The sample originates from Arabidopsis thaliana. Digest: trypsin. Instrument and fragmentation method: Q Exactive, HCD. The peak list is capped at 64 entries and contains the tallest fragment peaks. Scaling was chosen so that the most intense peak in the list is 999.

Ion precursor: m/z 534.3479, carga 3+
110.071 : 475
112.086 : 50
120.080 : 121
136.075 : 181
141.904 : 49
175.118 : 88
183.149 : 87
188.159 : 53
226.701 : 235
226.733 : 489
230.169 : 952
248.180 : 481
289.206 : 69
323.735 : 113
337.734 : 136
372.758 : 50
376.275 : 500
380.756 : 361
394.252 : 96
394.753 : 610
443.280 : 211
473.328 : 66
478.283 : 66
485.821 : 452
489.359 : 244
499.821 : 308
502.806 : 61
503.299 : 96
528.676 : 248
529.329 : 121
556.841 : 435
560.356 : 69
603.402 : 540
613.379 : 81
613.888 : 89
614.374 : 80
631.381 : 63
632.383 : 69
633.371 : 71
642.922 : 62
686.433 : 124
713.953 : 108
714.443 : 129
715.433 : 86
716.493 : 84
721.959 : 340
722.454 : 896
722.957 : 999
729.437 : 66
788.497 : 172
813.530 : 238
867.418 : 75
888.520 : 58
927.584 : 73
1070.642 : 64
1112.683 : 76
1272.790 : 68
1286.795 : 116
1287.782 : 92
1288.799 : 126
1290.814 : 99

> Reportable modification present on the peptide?
Yes; a TMT 6/10/11-plex tag on the N-terminus, a TMT 6/10/11-plex tag on K2 and a TMT 6/10/11-plex tag on K8.

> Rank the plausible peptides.
(tmt)-SK(tmt)NPLNLK(tmt), probability 0.99

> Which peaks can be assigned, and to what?
230.169 [tag ion] | 394.753 [b(3)^2] | 603.402 [y(3)] | 376.275 [y(1)] | 556.841 [b(6)^2] | 499.821 [b(5)^2] | 528.676 [precursor-NH3^3] | 489.359 [y(2)] | 813.530 [y(5)] | 443.280 [b(4)^2] | 788.497 [b(3)] | 337.734 [b(2)^2] | 613.888 [b(7)^2 isotope] | 716.493 [y(4)] | 613.379 [b(7)^2] | 1112.683 [b(6)] | 927.584 [y(6)] | 289.206 [a(1)] | 642.922 [y(7)^2]

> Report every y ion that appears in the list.
y1, y2, y3, y4, y5, y6 and y7.

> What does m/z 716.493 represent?
The ion y(4) gives the peak at m/z 716.493; it corresponds to the last 4 residues (LNLK), charge 1+.

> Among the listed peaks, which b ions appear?
b2, b3, b4, b5, b6 and b7.

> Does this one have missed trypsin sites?
1 found, after K2.